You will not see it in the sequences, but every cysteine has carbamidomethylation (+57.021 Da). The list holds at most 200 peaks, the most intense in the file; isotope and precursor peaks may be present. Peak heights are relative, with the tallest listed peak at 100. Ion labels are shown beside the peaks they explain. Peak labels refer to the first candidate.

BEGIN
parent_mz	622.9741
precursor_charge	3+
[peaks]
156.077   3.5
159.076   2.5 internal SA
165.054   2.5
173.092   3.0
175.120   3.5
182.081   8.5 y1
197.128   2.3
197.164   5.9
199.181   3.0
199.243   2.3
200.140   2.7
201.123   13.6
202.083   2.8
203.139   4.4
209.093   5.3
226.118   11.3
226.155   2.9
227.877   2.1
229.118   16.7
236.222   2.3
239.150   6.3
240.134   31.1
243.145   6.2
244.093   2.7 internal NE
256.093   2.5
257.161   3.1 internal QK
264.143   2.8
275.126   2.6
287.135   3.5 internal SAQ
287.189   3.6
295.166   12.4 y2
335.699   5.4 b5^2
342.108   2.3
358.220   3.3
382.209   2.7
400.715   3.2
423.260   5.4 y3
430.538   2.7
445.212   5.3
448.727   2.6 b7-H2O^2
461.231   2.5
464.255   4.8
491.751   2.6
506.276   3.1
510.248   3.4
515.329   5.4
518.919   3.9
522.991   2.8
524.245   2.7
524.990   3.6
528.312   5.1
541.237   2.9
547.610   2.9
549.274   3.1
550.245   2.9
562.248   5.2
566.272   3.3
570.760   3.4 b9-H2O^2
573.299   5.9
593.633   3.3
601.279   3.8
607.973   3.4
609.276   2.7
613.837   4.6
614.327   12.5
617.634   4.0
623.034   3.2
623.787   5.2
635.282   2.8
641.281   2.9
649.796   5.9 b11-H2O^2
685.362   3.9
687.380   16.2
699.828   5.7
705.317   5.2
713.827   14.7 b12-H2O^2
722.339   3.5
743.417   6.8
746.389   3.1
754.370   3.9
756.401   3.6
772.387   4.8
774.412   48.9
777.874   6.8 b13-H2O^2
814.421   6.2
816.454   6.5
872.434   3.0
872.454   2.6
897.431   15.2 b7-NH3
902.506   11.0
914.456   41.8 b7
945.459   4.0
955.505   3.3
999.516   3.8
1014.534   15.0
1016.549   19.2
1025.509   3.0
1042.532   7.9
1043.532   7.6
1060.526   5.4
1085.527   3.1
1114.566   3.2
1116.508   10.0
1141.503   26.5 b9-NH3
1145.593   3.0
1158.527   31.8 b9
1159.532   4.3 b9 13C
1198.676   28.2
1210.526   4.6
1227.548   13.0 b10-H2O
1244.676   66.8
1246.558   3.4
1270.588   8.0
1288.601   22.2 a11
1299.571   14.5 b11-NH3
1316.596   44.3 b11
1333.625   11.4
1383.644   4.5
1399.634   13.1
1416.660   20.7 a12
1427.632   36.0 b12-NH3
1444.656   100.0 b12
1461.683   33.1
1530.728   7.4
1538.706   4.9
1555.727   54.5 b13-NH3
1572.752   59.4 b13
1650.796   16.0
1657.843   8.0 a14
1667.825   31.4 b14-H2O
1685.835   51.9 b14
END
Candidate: SRRRNEDEDSAQKLY
How sure: 98%
Monoisotopic mass: 1865.8980 Da | Precursor error: +1.3 ppm | Explained intensity: 48% | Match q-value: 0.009 | Measured neutral mass: 1865.900 Da

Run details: Organism(s): Caenorhabditis elegans. Sample conditions: strain: syp-4::ha(ie29); gfp::cosa-1(meIs8); genotype: HA-tagged SYP-4, GFP-tagged COSA-1; material: meiotic nuclei from germline; time: young adult (48 hours after L1); medium: peptone-enriched nematode growth medium with E. coli OP50; treatment: bait: anti-HA antibody (SYP-4::HA); extract: anti-HA immunoprecipitation, in-gel digestion. Proteins were subjected to digestion with chymotrypsin.